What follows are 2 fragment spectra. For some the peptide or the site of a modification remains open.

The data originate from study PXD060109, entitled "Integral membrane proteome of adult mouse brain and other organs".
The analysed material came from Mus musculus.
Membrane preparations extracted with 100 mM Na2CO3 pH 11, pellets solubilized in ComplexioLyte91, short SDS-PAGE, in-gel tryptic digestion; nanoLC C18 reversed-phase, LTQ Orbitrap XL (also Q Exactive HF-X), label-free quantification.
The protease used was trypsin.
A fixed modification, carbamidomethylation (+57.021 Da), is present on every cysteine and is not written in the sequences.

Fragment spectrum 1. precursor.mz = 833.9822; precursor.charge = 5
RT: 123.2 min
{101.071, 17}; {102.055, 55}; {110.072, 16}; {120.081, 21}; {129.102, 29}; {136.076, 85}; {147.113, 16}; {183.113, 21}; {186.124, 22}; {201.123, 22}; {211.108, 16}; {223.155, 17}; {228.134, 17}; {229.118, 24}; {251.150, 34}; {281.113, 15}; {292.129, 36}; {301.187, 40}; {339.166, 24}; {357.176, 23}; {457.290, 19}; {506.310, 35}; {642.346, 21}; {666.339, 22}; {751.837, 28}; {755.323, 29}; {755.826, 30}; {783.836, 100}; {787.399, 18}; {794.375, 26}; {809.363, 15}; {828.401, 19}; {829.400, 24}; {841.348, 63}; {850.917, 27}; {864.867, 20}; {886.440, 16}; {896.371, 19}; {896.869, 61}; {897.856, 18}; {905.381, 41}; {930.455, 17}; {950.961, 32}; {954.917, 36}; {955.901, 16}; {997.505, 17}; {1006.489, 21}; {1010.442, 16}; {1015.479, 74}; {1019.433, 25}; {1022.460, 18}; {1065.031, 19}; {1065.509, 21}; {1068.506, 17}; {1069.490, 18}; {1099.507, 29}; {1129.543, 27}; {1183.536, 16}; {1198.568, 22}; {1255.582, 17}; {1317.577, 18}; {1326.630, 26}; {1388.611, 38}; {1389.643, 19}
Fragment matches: 147.11: y1 +K, 301.19: y3 +PG, 457.29: y4 +R, 1068.51: y9, 1183.54: y10 +D, 755.32: y13(2+) +PND, 783.84: y14(2+) +G, 841.35: y15(2+) +D, 905.38: y16(2+) +Q, 954.92: y17(2+) +V, 1019.43: y18(2+) +E, 1389.64: y25(2+), 251.15: b2 +HL, 506.31: b5 +VGV, 666.34: b6 +C, 829.40: b7 +Y, 930.46: b8 +T, 1317.58: b11 +EEE, 1388.61: b12 +A, 794.38: b14(2+) +KA, 850.92: b15(2+) +L, 886.44: b16(2+) +A, 950.96: b17(2+) +E, 1015.48: b18(2+) +E, 1065.03: b19(2+) +V, 1129.54: b20(2+) +E, 129.10: y1-H2O, 186.12: y2-H2O, 751.84: y14-CH4SO(2+), 896.37: y16-H2O(2+), 896.87: y16-NH3(2+), 1010.44: y18-H2O(2+), 1006.49: b18-H2O(2+), 223.16: a2, 201.12: internal-EV-CO, 211.11: internal-EV-H2O, 228.13: internal-VQ, 229.12: internal-EV, 339.17: internal-EVQ-H2O, 357.18: internal-EVQ, 101.07: immonium Q, 102.06: immonium E, 110.07: immonium H, 120.08: immonium F, 136.08: immonium Y, 755.83: y13(2+)+i
Candidate: HLVGVCYTEEEAKALAEEVEVQDGPNDDGEM[Oxidation]FMRPGK
Assignment confidence: medium, 70%
Not ruled out: HLVGVCYTEEEAKALAEEVEVQDGPNDDGEMFM[Oxidation]RPGK, very low, 30%
Too few site-determining ions to place the modification firmly.
Species: Mus musculus | Observed mass: 4164.875 Da

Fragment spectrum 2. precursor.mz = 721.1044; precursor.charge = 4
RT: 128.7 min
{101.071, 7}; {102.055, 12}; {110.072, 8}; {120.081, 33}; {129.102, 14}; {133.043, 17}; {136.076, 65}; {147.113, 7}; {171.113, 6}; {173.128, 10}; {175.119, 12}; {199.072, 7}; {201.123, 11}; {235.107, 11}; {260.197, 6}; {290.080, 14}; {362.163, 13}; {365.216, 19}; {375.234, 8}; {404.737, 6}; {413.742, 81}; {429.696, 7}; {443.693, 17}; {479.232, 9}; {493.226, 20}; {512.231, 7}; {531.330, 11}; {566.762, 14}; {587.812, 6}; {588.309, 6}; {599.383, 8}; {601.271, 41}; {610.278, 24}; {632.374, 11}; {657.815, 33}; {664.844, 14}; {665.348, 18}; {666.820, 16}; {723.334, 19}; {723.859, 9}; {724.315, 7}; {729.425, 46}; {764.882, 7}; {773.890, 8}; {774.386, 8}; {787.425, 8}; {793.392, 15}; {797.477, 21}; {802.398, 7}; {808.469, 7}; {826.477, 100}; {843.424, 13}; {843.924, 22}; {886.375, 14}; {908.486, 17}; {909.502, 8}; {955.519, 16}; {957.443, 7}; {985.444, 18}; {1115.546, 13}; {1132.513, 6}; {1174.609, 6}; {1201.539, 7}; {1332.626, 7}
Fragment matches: 175.12: y1 +R, 375.23: y3 +SL, 531.33: y5 +GV, 632.37: y6 +T, 729.43: y7 +P, 365.22: y7(2+), 826.48: y8 +P, 413.74: y8(2+), 955.52: y9 +E, 1115.55: y10 +C, 362.16: b7(2+), 886.38: b8 +Y, 443.69: b8(2+), 985.44: b9 +V, 493.23: b9(2+), 1132.51: b10 +F, 566.76: b10(2+), 610.28: b11(2+) +S, 1332.63: b12 +L, 666.82: b12(2+), 773.89: b14(2+) +LT, 802.40: b15(2+) +G, 808.47: y8-H2O, 404.74: y8-H2O(2+), 1201.54: b11-H2O, 601.27: b11-H2O(2+), 657.82: b12-H2O(2+), 764.88: b14-H2O(2+), 793.39: b15-H2O(2+), 173.13: internal-SL-CO, 201.12: internal-SL, 235.11: internal-FS, 290.08: internal-CE, 102.06: immonium E, 110.07: immonium H, 120.08: immonium F, 133.04: immonium C(cam), 136.08: immonium Y, 774.39: b14(2+)+i
Candidate: ARHGGEDYVFSLLTGYCEPPTGVSLR
Assignment confidence: high, 99%
Elemental formula: C127H193N35O40S | Theoretical neutral mass: 2880.3865 Da | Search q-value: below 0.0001 | Species: Mus musculus | Observed mass: 2880.388 Da